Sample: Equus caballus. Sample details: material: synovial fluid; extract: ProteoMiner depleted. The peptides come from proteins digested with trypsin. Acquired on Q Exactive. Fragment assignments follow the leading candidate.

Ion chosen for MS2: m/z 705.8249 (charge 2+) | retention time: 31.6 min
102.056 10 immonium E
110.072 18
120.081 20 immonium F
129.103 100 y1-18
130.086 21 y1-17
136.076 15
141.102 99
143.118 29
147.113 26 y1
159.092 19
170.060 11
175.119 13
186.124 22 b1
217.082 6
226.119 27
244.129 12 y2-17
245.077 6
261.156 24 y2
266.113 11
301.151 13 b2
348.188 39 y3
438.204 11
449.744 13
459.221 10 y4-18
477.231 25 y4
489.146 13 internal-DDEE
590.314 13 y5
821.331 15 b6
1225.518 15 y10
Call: [+57.0215]-KDDEEFIESNK, good
Precursor mass error: +3.0 ppm; Explained intensity: 58%; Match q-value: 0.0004; From protein: Ceruloplasmin (CP, F6PQ46); Location: 945-955; Order not shown by the fragments: D3-F6